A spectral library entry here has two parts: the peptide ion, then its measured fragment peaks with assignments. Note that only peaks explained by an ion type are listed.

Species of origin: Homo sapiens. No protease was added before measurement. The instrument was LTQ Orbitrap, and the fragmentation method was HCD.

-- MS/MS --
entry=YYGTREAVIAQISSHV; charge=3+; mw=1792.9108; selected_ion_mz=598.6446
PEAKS
940.45   1000 b8
136.08   998 immonium Y
734.40   533 y14^2
299.14   506 a2
741.39   499 y7
429.21   463 y4
542.29   392 y5
255.14   380 y2
841.38   298 b7
1053.53   274 b9
912.45   257 a8
653.32   222 y6-NH3
670.35   199 y6
342.18   189 y3
110.07   175 immonium H
1124.57   169 b10
854.47   164 y8
815.93   148 y15^2
200.10   129 AQ internal
652.34   111 y6-H2O
1252.63   93 b11
725.89   85 y14-NH3^2
326.67   84 y6-H2O^2
1025.54   81 a9
327.13   79 b2
225.10   78 SH internal
312.13   73 SSH internal
813.39   68 a7
421.19   68 b7^2
470.73   62 b8^2
185.13   57 IA internal
425.21   50 ISSH internal
Conf.: secure